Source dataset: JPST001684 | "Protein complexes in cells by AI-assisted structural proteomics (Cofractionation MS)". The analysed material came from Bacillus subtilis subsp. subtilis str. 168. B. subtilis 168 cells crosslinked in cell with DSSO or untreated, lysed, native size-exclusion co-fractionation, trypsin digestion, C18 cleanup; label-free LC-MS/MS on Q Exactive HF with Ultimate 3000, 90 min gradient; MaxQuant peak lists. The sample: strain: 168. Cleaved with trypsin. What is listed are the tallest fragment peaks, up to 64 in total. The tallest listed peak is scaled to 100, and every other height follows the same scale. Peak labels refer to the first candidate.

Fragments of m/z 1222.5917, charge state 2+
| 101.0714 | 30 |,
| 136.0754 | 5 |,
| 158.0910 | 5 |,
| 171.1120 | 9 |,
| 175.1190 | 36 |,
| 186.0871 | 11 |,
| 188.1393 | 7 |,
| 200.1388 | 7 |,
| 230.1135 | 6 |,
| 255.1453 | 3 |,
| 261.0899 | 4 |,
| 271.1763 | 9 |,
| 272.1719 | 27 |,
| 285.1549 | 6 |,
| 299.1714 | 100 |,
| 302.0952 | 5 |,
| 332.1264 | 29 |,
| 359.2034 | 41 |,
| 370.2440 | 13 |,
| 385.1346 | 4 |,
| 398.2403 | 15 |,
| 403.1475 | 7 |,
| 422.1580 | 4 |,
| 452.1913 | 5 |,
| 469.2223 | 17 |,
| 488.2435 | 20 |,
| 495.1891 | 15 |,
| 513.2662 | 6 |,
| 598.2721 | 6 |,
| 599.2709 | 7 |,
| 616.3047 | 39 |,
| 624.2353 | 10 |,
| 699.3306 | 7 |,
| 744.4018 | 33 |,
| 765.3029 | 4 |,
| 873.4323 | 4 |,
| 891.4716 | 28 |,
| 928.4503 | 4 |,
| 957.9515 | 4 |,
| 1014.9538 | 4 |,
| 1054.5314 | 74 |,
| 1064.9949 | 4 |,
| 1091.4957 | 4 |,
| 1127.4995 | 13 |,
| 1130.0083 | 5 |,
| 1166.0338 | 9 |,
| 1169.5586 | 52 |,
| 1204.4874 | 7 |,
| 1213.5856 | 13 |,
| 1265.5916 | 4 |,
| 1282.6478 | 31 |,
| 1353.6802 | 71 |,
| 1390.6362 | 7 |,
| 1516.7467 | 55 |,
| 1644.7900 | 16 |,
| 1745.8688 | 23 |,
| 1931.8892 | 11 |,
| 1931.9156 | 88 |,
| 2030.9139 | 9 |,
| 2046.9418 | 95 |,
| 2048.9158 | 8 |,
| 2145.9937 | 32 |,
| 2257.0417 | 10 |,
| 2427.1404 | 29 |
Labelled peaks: 175.1190 (y1); 272.1719 (y2); 359.2034 (y3); 488.2435 (y4); 616.3047 (y5); 744.4018 (y6); 891.4716 (y7); 1054.5314 (y8); 1169.5586 (y9); 1282.6478 (y10); 1353.6802 (y11); 1516.7467 (y12); 1644.7900 (y13); 1745.8688 (y14); 873.4323 (y14++); 1931.9156 (y16); 2046.9418 (y17); 2145.9937 (y18); 1166.0338 (y20++); 171.1120 (b2); 299.1714 (b3); 398.2403 (b4); 513.2662 (b5); 699.3306 (b7); 928.4503 (b9); 1091.4957 (b10); 1390.6362 (b13); 158.0910 (y1-NH3); 255.1453 (y2-NH3); 599.2709 (y5-NH3); 957.9515 (y16-NH3++); 1014.9538 (y17-H2O++); 1064.9949 (y18-NH3++); 2257.0417 (y19-NH3); 271.1763 (a3); 370.2440 (a4); 1213.5856 (prec-H2O++); 186.0871 (internal GQ); 230.1135 (internal TQ); 285.1549 (internal GQV); 403.1475 (internal N(+0.98)GET); 101.0714 (imm(Q)); 136.0754 (imm(Y))
Interpretation: LGQVN(+0.98)GETQYALDYFKQESPR
Estimated probability: 0.99
Alternatives: -
Formula: C108H162N28O37
Theoretical neutral mass: 2443.1656 Da
Bonds covered: 19 of 20
From protein: Manganese-dependent inorganic pyrophosphatase (ppaC, P37487)
Location: 39-59
Species: Bacillus subtilis
Measured neutral mass: 2443.169 Da
Order taken from the database: G6-E7